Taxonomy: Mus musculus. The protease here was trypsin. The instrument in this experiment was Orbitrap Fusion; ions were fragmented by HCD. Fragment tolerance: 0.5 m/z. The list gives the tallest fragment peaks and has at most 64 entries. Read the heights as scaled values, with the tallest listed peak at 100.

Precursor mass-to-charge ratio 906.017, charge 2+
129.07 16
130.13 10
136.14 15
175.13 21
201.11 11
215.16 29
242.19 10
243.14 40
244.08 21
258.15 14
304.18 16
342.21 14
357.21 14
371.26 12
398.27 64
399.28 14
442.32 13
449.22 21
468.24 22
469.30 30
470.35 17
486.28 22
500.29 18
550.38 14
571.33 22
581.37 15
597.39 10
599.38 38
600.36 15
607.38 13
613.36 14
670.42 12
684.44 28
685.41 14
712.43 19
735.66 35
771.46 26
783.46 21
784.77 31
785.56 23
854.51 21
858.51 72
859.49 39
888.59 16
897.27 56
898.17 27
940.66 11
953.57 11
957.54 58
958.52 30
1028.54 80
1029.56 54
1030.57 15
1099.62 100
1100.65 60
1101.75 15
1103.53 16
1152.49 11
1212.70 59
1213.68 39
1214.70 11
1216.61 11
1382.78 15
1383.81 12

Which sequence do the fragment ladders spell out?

Precursor neutral mass is 1810.019 Da (m/z 906.017, charge state 2+).

With water plus a proton (19.018) as the starting point, the y ladder from the C-terminus reads:
y 398.27: +379.25 = an unread stretch
y 469.30: +71.03 = A
y 597.39: +128.09 = K/Q
y 684.44: +87.05 = S
y 771.46: +87.02 = S
y 858.51: +87.05 = S
y 957.54: +99.03 = V
y 1028.54: +71.00 = A
y 1099.62: +71.08 = A
y 1212.70: +113.08 = L/I
y 1382.78: +170.08 = a gap (could be A + V, or G + L/I, in either order)
From the final y ion to the full peptide (MH+): 428.25 = an unread stretch

b series, read from the N-terminus, beginning at a proton (1.007):
b2 243.14: +242.13 = a gap (could be E + L/I, or K/Q + N, in either order)
b3 342.21: +99.07 = V
b5 486.28: +144.07 = a gap (could be G + S, in either order)
b6 599.38: +113.10 = L/I
b7 712.43: +113.05 = L/I
b8 783.46: +71.03 = A
b9 854.51: +71.05 = A
b10 953.57: +99.06 = V
b 1214.70: +261.13 = a gap (could be F + N, or M(+15.99) + N, in either order)

The complement of y 1382.78 lies 87.04 from b 342.21: S
The complement of y 1382.78 lies 57.03 from b 486.28: G

Reading, N- to C-terminus: {242.13}VSGLLAAVSSS(K/Q)A{379.25} (unresolved stretches are given as masses). I and L are not distinguished.

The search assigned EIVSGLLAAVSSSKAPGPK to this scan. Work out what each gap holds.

EI accounts for the 242.13 gap (calc. 242.127).
PGPK accounts for the 379.25 gap (calc. 379.222).
The whole peptide comes to 1810.020 Da, against 1810.019 measured.

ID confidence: 99%
Ion assignments: 398.27 [y4] | 469.30 [y5] | 597.39 [y6] | 684.44 [y7] | 771.46 [y8] | 858.51 [y9] | 957.54 [y10] | 1028.54 [y11] | 1099.62 [y12] | 550.38 [y12(2+)] | 1212.70 [y13] | 1382.78 [y15] | 735.66 [y16(2+)] | 243.14 [b2] | 342.21 [b3] | 486.28 [b5] | 599.38 [b6] | 712.43 [b7] | 783.46 [b8] | 854.51 [b9] | 953.57 [b10] | 1214.70 [b13] | 129.07 [y1-H2O] | 468.24 [b5-H2O] | 581.37 [b6-H2O] | 215.16 [a2] | 571.33 [a6] | 784.77 [b17(2+) or y17(2+)] | 897.27 [prec-H2O(2+)] | 399.28 [y4 iso1] | 600.36 [b6 iso1] | 685.41 [y7 iso1] | 859.49 [y9 iso1] | 958.52 [y10 iso1] | 1029.56 [y11 iso1] | 1100.65 [y12 iso1] | 1213.68 [y13 iso1] | 1383.81 [y15 iso1]